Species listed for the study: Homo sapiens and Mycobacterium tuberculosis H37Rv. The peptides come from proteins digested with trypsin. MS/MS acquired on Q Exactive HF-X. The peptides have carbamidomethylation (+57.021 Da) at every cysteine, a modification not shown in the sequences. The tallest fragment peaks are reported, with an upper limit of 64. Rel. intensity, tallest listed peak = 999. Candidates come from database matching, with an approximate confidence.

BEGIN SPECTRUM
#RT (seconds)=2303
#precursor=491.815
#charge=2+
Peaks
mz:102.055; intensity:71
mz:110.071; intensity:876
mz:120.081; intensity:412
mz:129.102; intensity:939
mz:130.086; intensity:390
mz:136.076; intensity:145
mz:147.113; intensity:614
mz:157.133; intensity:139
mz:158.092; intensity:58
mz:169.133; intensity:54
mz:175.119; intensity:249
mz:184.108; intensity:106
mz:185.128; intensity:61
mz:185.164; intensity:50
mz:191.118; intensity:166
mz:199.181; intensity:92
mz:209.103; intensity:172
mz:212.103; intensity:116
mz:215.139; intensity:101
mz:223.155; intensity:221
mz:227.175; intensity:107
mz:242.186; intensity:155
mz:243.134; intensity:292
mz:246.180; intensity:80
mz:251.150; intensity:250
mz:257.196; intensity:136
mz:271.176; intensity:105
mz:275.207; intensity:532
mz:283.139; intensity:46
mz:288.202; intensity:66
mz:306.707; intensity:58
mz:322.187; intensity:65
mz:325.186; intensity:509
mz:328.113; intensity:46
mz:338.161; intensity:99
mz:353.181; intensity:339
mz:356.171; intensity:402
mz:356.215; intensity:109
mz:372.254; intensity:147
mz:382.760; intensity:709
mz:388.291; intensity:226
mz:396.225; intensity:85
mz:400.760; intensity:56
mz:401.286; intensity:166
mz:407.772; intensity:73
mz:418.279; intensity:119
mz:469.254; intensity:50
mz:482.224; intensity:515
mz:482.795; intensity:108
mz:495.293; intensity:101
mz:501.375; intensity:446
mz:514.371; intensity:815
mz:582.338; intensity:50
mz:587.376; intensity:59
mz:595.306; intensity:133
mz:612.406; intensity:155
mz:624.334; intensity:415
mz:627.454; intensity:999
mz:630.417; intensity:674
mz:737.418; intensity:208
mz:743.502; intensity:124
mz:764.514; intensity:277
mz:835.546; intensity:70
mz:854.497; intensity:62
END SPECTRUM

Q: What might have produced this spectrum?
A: FAHLLILR (confidence 0.99)

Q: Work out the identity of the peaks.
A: immonium H (110.07), immonium F (120.08), y1-17 (158.09), y1 (175.12), a2 (191.12), y2-17 (271.18), y2 (288.20), int AHL (322.19), b3-18 (338.16), b3 (356.17), y6^2 (382.76), y3 (401.29), y7^2 (418.28), b4 (469.25), y4 (514.37), b5 (582.34), y5 (627.45), y6 (764.51), y7 (835.55)

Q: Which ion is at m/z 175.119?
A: The identity of the m/z 175.119 peak is y1: the last residue (R), charge 1+.